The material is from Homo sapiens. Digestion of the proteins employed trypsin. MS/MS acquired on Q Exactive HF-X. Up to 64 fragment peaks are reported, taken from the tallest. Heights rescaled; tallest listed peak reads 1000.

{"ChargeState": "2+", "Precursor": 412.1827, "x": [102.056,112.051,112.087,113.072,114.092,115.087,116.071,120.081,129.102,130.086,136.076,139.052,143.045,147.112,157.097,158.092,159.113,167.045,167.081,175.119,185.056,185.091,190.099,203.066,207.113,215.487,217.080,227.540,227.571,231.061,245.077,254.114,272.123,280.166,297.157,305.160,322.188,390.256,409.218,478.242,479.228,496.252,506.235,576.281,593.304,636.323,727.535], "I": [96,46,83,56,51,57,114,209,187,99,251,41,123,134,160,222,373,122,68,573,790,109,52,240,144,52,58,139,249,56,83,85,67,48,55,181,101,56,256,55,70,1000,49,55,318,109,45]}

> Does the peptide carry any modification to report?
None to report.

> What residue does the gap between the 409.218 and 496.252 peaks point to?
The separation is 87.034, consistent with serine (S) at residue mass 87.032.

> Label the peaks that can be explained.
175.119 → y1
322.188 → y2
409.218 → y3
496.252 → y4
593.304 → y5
297.157 → y5²⁺
231.061 → b2
158.092 → y1-NH3
305.160 → y2-NH3
478.242 → y4-H2O
479.228 → y4-NH3
576.281 → y5-NH3
203.066 → a2
157.097 → internal PS-CO
167.081 → internal PS-H2O
185.091 → internal PS
254.114 → internal PSS-H2O
272.123 → internal PSS
112.087 → imm R-NH3
120.081 → imm F

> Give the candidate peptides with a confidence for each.
1. DDPSSFR, secure, 99%